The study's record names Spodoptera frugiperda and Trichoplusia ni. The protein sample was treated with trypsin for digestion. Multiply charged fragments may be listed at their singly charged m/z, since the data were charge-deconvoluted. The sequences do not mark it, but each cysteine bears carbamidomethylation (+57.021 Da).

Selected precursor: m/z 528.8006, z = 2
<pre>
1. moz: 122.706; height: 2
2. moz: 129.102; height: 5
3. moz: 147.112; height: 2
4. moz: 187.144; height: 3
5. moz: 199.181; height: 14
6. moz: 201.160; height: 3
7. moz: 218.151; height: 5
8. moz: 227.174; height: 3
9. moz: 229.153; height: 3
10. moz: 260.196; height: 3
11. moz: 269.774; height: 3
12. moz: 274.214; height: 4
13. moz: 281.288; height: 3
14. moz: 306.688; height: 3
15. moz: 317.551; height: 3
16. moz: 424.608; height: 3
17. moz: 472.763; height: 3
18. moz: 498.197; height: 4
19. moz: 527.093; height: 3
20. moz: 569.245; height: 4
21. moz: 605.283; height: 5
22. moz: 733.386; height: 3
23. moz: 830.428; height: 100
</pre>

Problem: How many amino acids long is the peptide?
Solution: A total of 9 residues.

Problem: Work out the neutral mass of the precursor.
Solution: By the relation M = (m/z − 1.00728) × 2, M is 1055.587 Da.

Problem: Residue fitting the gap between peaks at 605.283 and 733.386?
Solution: Peak-to-peak difference 128.103; matches lysine (K), residue mass 128.095.

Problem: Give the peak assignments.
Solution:
y1 147.112
y2 218.151
y5 605.283
y6 733.386
y7 830.428
b2 227.174
y1-H2O 129.102
a2 199.181

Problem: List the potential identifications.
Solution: LLPKEEEAK, 99%

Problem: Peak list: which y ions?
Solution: y1, y2, y5, y6 and y7.